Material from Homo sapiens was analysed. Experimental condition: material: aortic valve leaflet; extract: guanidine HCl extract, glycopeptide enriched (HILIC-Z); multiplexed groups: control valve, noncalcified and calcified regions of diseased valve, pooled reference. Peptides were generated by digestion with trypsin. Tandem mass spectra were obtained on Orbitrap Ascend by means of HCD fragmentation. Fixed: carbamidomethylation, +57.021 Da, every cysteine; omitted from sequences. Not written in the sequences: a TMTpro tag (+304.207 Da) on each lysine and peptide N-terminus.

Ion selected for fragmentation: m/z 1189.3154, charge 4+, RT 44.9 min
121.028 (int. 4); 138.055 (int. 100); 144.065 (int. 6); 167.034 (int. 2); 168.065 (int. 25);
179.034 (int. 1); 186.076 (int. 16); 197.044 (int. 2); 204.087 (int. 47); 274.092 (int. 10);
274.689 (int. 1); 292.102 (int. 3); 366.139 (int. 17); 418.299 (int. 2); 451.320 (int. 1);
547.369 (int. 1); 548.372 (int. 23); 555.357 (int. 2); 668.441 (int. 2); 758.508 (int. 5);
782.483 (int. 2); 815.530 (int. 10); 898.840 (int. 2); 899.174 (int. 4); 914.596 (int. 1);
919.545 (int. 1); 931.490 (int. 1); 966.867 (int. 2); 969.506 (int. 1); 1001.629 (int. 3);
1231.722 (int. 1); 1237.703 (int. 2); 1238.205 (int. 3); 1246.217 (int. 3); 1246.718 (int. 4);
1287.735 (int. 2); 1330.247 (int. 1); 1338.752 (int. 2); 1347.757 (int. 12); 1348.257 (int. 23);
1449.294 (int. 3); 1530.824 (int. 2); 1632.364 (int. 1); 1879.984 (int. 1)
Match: LHINHNNLTESVGPLPK with an N-glycan of about 2263 Da, composition not settled
Estimated confidence: 90%
Observed mass: 4753.232 Da
Fragment annotation: 138.055 = HexNAc fragment oxonium | 204.087 = HexNAc oxonium | 168.065 = HexNAc-2H2O oxonium | 548.372 = y(2) | 1348.257 = Y1++ isotope | 366.139 = HexHexNAc oxonium | 186.076 = HexNAc-H2O oxonium | 1347.757 = Y1++ | 815.530 = y(5) | 274.092 = NeuAc-H2O oxonium | 144.065 = HexNAc fragment oxonium | 758.508 = y(4) | 1246.718 = Y0++ isotope | 899.174 = Y1+++ isotope | 1449.294 = Y2++ | 292.102 = NeuAc oxonium | 1246.217 = Y0++ | 1001.629 = y(7) | 555.357 = b(2) | 898.840 = Y1+++ | 418.299 = b(1) | 668.441 = b(3) | 782.483 = b(4) | 914.596 = y(6) | 451.320 = y(1) | 919.545 = b(5) | 1231.722 = y(9) | 274.689 = y(2)++